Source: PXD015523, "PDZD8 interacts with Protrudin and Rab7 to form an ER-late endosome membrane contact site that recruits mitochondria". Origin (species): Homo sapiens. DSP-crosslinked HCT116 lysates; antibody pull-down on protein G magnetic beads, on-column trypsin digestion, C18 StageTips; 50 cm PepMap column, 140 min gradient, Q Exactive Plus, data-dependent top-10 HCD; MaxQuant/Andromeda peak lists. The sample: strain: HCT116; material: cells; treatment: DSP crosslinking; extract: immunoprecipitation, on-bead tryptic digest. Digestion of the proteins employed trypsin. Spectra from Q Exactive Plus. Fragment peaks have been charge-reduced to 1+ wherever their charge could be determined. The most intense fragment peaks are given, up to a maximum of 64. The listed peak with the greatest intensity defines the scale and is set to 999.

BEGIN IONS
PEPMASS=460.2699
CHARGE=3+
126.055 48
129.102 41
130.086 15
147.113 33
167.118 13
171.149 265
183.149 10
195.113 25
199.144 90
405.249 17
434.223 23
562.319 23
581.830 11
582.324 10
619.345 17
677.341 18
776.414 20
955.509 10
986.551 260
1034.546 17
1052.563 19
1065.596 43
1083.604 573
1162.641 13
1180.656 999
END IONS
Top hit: VVPPPLVDKSAEK
Certainty: firm, 99%
Close rivals: none in contention
Mods: none; Monoisotopic mass: 1377.7868 Da; Error: +0.8 ppm; Explained intensity: 96%; Bonds covered: 8 of 12; Source protein: PDZ domain-containing protein 8 (PDZD8, Q8NEN9); Precursor neutral mass: 1377.788 Da
Peak labels: y1-H2O (129.102); y1-NH3 (130.086); y1 (147.113); int PP-CO (167.118); a2 (171.149); int PP (195.113); b2 (199.144); int PPPL (405.249); y4 (434.223); y5 (562.319); y11-H2O 2+ (581.830); y11-NH3 2+ (582.324); int PPPLVD (619.345); y6 (677.341); y7 (776.414); y9 (986.551); y10-H2O (1065.596); y10 (1083.604); y11-H2O (1162.641); y11 (1180.656)